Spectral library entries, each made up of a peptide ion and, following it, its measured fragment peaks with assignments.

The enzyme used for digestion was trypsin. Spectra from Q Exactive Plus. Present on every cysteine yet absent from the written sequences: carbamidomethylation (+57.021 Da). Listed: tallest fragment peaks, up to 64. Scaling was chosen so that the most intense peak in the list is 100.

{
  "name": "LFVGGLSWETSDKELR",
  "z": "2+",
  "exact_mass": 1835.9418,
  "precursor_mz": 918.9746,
  "mass_to_charge": [130.0645, 136.0754, 159.0909, 175.1184, 197.1283, 207.1123, 214.1184, 228.1329, 233.1642, 261.1595, 272.1716, 288.2021, 299.2062, 301.1854, 315.1683, 315.2065, 327.2006, 329.2212, 341.2153, 357.1770, 360.2308, 369.1872, 375.2020, 417.2451, 428.2936, 429.2490, 442.3027, 446.2756, 456.2425, 474.2699, 488.2859, 492.1020, 542.3301, 545.3393, 559.3614, 562.3062, 587.3520, 625.8047, 626.3042, 656.3727, 660.3661, 682.3450, 710.8561, 730.3608, 739.3655, 747.4028, 779.8933, 788.9001, 848.4459, 862.4375, 909.9764, 959.4762, 977.4874, 979.4775, 1163.5668, 1250.5988, 1289.6040, 1363.6804, 1420.7009, 1459.7133, 1477.7246, 1549.7648, 1576.8011, 1604.7020],
  "relInt": [4, 10, 5, 14, 4, 5, 5, 5, 65, 87, 3, 43, 12, 5, 3, 4, 6, 5, 5, 6, 6, 4, 5, 14, 3, 4, 4, 15, 5, 11, 11, 16, 3, 35, 17, 3, 11, 13, 17, 3, 6, 4, 12, 9, 56, 18, 5, 75, 37, 21, 14, 11, 53, 4, 56, 100, 4, 15, 24, 5, 73, 10, 27, 4],
  "ann": ["", "", "immonium W", "y1", "", "", "internal VGG", "internal GGL", "a2", "b2", "", "y2", "", "", "internal GGLS", "", "internal VGGL", "", "", "", "b3", "", "", "b4", "", "", "", "a5", "", "b5", "", "", "", "y4", "a6", "", "b6", "y10 2+", "y10 2+ 13C", "b7-H2O", "y5", "y11 2+", "b13 2+", "", "y13 2+", "y6", "y14-H2O 2+", "y14 2+", "y7", "y15 2+", "p-H2O 2+", "y8-H2O", "y8", "", "y9", "y10", "", "y11", "b13", "y13-H2O", "y13", "", "y14", ""]
}
Posterior probability: 99%

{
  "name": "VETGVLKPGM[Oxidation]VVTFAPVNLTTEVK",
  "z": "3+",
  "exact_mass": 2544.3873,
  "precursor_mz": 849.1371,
  "mass_to_charge": [201.1230, 221.1276, 229.1178, 242.1857, 246.1803, 249.1229, 258.1445, 302.1168, 311.1703, 330.1631, 369.1759, 371.2269, 387.1857, 401.1834, 458.2603, 476.2707, 486.2533, 500.2550, 500.7869, 514.7739, 529.2800, 536.3036, 541.3113, 555.3031, 564.3055, 577.3192, 581.3256, 599.3379, 628.3521, 642.3657, 655.3622, 664.3662, 690.4052, 702.3353, 711.3836, 725.8744, 727.4332, 729.3972, 741.4247, 755.3992, 773.4185, 804.4457, 824.4647, 842.4795, 854.4559, 899.5002, 903.5142, 998.5656, 999.5552, 1000.5656, 1028.5432, 1030.5688, 1071.6022, 1081.6091, 1099.6102, 1127.6176, 1159.1523, 1159.6442, 1218.6721, 1226.6790, 1309.7052, 1319.7169, 1418.7866, 1545.8231],
  "relInt": [27, 6, 33, 7, 4, 6, 9, 5, 5, 5, 6, 6, 6, 8, 5, 4, 11, 11, 21, 5, 7, 6, 5, 4, 5, 8, 4, 10, 6, 5, 8, 5, 4, 5, 4, 7, 5, 5, 5, 6, 5, 14, 5, 4, 5, 6, 6, 7, 4, 100, 6, 5, 31, 4, 4, 13, 9, 15, 22, 7, 4, 35, 6, 4],
  "ann": ["a2", "internal TF-CO", "b2", "internal LK", "y2", "internal TF", "internal TGV", "internal PGM[Oxidation]", "internal PVN", "b3", "b4-H2O", "internal TGVL", "b4", "internal PGM[Oxidation]V", "y4-H2O", "y4", "b5", "internal PGM[Oxidation]VV", "y9 2+", "b10 2+", "", "y10 2+", "", "b11-H2O 2+", "b11 2+", "y5", "b6-H2O", "b6", "", "", "b13-H2O 2+", "b13 2+", "y6", "", "", "", "b7", "", "", "", "b15 2+", "y7", "", "", "", "", "y8", "", "", "y9", "b10", "y19 2+", "y10", "", "y21-H2O 2+", "b11", "y22 2+", "y22 2+ 13C", "y11", "b12", "b13-H2O", "y12", "y13", "b15"]
}
Posterior probability: 90%
Next best: VETGVLKP[Oxidation]GMVVTFAPVNLTTEVK (confidence 5%)